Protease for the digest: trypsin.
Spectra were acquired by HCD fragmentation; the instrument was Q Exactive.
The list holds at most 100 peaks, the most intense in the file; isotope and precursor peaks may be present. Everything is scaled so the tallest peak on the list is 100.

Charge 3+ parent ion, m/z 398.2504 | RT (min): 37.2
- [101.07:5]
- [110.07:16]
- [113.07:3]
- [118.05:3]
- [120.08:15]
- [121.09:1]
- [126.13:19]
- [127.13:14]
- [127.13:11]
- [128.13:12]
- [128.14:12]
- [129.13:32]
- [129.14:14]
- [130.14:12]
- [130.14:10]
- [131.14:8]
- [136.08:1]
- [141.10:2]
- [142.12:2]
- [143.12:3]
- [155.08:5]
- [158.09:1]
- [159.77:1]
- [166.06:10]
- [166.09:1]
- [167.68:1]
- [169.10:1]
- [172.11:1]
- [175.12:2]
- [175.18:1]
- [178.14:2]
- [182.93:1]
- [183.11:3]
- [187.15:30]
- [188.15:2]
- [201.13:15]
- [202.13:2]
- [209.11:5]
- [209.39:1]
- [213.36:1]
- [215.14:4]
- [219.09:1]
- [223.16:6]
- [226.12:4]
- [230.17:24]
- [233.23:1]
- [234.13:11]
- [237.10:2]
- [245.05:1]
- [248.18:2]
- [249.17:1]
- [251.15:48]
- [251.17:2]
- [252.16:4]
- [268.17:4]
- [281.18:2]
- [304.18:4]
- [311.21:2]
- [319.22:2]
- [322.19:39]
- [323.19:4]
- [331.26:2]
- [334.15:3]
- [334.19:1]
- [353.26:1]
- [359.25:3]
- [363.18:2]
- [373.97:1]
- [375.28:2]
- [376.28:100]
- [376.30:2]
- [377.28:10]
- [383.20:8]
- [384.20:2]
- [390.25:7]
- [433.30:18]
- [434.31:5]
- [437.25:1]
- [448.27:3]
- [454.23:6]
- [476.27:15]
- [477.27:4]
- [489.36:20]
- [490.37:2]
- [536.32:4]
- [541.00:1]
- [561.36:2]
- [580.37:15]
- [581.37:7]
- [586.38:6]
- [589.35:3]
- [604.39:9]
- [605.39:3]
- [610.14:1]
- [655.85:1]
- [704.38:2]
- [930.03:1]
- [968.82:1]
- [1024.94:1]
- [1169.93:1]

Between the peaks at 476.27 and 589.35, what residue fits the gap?
Gap: 113.08 | Match: leucine or isoleucine (L/I) | Residue mass: 113.08

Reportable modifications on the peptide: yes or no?
Yes. Modification entry: a TMT 6/10/11-plex tag on K9.

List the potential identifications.
1. LHAPGLDLK(tmt): almost certain, 99%

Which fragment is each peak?
376.28: y1 | 489.36: y2 | 604.39: y3 | 251.15: b2 | 322.19: b3 | 476.27: b5 | 589.35: b6 | 704.38: b7 | 359.25: y1-NH3 | 586.38: y3-H2O | 304.18: b3-H2O | 223.16: a2 | 448.27: a5 | 561.36: a6 | 141.10: internal-AP-CO | 155.08: internal-PG | 169.10: internal-AP | 209.11: internal-HA | 226.12: internal-APG | 268.17: internal-PGL | 363.18: internal-HAPG | 383.20: internal-PGLD | 110.07: immonium H | 230.17: whole tag | 126.13: reporter ion | 127.13: reporter ion | 127.13: reporter ion | 128.13: reporter ion | 128.14: reporter ion | 129.13: reporter ion | 129.14: reporter ion | 130.14: reporter ion | 130.14: reporter ion | 131.14: reporter ion | 252.16: b2 iso1 | 323.19: b3 iso1 | 377.28: y1 iso1 | 384.20: internal-PGLD iso1 | 477.27: b5 iso1 | 490.37: y2 iso1 | 605.39: y3 iso1

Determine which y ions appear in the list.
y1, y2 and y3.